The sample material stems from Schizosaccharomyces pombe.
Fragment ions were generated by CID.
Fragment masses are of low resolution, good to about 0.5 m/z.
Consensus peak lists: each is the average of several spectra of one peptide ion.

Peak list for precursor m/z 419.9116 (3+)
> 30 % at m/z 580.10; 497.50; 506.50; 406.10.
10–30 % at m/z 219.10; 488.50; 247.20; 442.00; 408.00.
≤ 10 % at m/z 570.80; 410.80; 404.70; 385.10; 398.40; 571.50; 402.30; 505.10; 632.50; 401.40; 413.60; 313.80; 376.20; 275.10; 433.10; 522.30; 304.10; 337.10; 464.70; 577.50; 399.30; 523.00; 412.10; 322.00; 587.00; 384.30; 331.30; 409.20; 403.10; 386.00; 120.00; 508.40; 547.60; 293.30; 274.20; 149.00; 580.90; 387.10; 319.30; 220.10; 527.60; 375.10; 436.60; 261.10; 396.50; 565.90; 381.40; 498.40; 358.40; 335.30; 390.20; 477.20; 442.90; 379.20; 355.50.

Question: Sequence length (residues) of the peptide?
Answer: Residue count: 11.

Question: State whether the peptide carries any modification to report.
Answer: No, none.

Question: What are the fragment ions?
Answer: 331.30 (y(3)), 632.50 (y(6)), 442.00 (y(8) 2+), 506.50 (y(9) 2+), 580.10 (y(10) 2+), 247.20 (b(2)), 376.20 (b(3)), 313.80 (b(5) 2+), 408.00 (b(7) 2+), 497.50 (y(9)-H2O 2+), 570.80 (y(10)-H2O 2+), 219.10 (a(2))

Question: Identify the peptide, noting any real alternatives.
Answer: VFELHSTLAIK (prob. 0.99)